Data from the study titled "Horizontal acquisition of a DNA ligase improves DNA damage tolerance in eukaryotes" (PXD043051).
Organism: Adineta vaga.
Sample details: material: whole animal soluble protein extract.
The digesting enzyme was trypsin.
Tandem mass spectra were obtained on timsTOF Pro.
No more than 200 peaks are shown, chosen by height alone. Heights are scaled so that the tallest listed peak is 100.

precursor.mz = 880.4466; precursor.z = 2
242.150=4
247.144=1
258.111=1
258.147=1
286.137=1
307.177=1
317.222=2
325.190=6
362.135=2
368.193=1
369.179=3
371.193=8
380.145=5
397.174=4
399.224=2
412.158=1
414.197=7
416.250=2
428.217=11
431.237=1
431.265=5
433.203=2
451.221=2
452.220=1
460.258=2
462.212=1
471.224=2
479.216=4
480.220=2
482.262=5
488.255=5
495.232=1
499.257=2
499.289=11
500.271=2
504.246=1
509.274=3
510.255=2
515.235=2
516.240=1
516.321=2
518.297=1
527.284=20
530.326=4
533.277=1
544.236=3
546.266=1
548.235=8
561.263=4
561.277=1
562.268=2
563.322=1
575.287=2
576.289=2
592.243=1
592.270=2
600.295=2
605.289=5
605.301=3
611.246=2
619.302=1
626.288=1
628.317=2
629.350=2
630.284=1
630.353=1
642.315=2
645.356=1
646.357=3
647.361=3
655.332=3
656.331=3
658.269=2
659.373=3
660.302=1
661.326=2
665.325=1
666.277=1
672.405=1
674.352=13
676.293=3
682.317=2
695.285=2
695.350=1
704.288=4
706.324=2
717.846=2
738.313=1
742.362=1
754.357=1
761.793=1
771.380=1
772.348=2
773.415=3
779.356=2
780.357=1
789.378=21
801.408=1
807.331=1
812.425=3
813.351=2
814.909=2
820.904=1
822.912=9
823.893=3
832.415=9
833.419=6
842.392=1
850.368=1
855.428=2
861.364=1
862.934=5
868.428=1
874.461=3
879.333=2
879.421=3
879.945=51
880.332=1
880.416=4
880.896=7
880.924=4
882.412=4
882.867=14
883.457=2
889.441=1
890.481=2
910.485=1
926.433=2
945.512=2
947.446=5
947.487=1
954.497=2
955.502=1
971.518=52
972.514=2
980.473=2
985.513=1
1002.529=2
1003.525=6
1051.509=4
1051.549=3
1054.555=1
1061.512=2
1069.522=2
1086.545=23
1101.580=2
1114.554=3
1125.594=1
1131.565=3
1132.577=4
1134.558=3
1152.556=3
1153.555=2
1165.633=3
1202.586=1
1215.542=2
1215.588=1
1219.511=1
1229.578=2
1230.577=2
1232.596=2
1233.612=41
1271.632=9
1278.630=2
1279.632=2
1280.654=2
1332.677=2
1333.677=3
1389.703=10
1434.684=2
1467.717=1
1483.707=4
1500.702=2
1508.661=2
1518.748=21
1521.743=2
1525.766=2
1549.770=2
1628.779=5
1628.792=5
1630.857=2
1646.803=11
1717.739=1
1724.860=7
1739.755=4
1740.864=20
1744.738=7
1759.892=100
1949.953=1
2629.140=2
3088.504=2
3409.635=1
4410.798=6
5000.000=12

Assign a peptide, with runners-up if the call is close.
IQEGVFDPTNEVNGIK (firm)

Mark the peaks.
- b2, 242.150
- internal VF, 247.144
- internal QE, 258.111
- y3, 317.222
- b3, 371.193
- internal QEGV, 414.197
- b4, 428.217
- y4, 431.265
- a5, 499.289
- b5-H2O, 509.274
- b5-NH3, 510.255
- b5, 527.284
- y5, 530.326
- a6, 646.357
- y6, 659.373
- b6, 674.352
- y13^2, 695.350
- b7-NH3, 772.348
- y7, 773.415
- b7, 789.378
- b8-H2O, 868.428
- y8, 874.461
- y9-NH3, 954.497
- y9-NH3 isotope, 955.502
- y9, 971.518
- y9 isotope, 972.514
- y10-NH3, 1069.522
- y10, 1086.545
- y11, 1233.612
- y12, 1332.677
- y13, 1389.703
- b14, 1500.702
- y14, 1518.748
- y15-H2O, 1628.792
- y15, 1646.803
- p, 1759.892
Further peaks fit a co-eluting peptide: YSEVFEGINITNNEK, 2+, precursor 878.93. Ions: b3 380.145, b4 479.216, y5 605.289, y7 832.415, y9 1002.529, y10 1131.565, b10 1152.556, y11 1278.630